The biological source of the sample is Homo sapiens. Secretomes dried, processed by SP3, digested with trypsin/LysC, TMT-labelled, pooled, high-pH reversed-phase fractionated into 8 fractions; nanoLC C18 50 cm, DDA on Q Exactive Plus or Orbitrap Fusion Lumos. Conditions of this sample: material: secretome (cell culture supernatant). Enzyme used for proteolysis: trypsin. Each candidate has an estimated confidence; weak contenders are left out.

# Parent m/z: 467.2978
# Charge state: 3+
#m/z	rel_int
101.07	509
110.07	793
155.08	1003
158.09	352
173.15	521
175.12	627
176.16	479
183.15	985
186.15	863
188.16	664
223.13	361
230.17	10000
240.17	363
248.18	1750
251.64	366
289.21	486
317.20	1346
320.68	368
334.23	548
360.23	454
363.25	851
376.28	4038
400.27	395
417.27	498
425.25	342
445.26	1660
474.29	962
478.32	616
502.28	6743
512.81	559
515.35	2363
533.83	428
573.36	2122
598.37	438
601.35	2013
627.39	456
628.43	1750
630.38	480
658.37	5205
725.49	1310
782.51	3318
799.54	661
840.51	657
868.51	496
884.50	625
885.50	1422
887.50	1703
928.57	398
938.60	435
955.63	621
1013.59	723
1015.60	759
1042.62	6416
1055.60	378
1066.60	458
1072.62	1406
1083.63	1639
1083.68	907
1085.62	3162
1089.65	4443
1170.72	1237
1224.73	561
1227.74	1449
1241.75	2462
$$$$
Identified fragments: 376.28 y1 +K(+229.16); 799.54 y5; 400.27 y5++; 955.63 y7 +GV; 478.32 y7++; 1083.68 y8 +Q; 317.20 b1 +(+229.16)-S; 445.26 b2 +Q; 502.28 b3 +G; 601.35 b4 +V; 658.37 b5 +G; 868.51 b7 +PI; 512.81 b8++ +R; 515.35 y2-NH3; 628.43 y3-NH3; 725.49 y4-NH3; 363.25 y4-NH3++; 782.51 y5-NH3; 938.60 y7-NH3; 533.83 y8-NH3++; 289.21 a1; 417.27 a2; 474.29 a3; 573.36 a4; 630.38 a5; 840.51 a7; 155.08 internal GP; 101.07 imm Q; 230.17 whole tag
First choice: (+229.16)-SQGVGPIRK(+229.16) 99%
Mods: a TMT 6/10/11-plex tag on the N-terminus and a TMT 6/10/11-plex tag on K9 | Calculated mass: 1398.8713 Da | Mass error: +0.2 ppm | Share of listed intensity explained: 57% | Source protein: Golgi-associated PDZ and coiled-coil motif-containing protein (GOPC, Q9HD26) | Protein positions: 280-288 | Residues whose order the peaks leave open: P6-I7